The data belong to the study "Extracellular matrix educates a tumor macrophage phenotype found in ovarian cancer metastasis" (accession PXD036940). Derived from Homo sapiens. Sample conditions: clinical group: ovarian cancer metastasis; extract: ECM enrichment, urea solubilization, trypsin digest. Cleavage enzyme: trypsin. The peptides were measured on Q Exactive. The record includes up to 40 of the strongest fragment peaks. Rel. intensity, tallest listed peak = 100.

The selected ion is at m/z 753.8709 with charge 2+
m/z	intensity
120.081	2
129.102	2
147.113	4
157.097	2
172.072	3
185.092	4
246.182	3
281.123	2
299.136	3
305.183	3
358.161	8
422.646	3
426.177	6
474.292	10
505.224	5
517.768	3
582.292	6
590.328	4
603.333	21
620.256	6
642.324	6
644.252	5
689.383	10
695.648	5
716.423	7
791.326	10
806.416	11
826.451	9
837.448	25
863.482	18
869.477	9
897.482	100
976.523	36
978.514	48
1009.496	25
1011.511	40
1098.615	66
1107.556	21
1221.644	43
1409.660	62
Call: PSNTEDFIEDIVK [99%]
PTMs: none
Calculated monoisotopic mass: 1505.7250 Da
Error: +1.5 ppm
Backbone bonds with an ion: 11 of 12
Taxon: Homo sapiens
Measured neutral mass: 1505.727 Da
Fragment assignments:
120.081	2	F immonium
129.102	2	y1-H2O
147.113	4	y1
157.097	2	a2
172.072	3	n/a
185.092	4	b2
246.182	3	y2
281.123	2	b3-H2O
299.136	3	b3
305.183	3	n/a
358.161	8	internal-IED
422.646	3	n/a
426.177	6	n/a
474.292	10	y4
505.224	5	n/a
517.768	3	n/a
582.292	6	n/a
590.328	4	n/a
603.333	21	y5
620.256	6	n/a
642.324	6	n/a
644.252	5	b6
689.383	10	n/a
695.648	5	n/a
716.423	7	y6
791.326	10	b7
806.416	11	n/a
826.451	9	n/a
837.448	25	n/a
863.482	18	y7
869.477	9	n/a
897.482	100	n/a
976.523	36	n/a
978.514	48	y8
1009.496	25	n/a
1011.511	40	n/a
1098.615	66	n/a
1107.556	21	y9
1221.644	43	n/a
1409.660	62	y12